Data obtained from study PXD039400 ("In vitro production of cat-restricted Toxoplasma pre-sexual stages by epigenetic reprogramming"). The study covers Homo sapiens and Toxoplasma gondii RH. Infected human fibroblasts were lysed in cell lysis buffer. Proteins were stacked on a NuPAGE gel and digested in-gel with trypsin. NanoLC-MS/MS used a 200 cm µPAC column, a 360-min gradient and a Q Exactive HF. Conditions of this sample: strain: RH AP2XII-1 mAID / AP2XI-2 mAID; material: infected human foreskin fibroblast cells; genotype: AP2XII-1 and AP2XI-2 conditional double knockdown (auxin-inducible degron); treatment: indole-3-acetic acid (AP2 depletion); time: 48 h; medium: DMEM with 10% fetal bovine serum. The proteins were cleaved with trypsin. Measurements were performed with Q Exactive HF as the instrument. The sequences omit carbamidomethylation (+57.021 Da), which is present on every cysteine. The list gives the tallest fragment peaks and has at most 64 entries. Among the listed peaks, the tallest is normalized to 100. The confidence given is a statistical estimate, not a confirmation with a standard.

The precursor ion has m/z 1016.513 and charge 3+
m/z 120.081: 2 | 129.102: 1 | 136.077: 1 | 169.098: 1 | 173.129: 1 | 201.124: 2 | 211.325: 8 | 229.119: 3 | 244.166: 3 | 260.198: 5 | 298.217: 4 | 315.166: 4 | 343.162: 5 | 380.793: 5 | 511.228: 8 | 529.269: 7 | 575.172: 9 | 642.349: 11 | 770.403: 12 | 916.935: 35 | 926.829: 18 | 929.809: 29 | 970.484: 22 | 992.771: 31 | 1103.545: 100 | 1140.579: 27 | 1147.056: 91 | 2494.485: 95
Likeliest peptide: LSNVEVISPSDETTNALHAVAEFFTDLK (0.90)
Intensity explained: 53%
Bonds covered: 9 of 27
Observed mass: 3046.517 Da
Identified fragments: 260.198 (y2), 770.403 (y6), 970.484 (y8), 1140.579 (y10), 1103.545 (y20²⁺), 1147.056 (y21²⁺), 201.124 (b2), 315.166 (b3), 642.349 (b6), 129.102 (y1-H2O), 173.129 (a2), 229.119 (VE internal), 343.162 (NVE internal), 120.081 (Imm-F)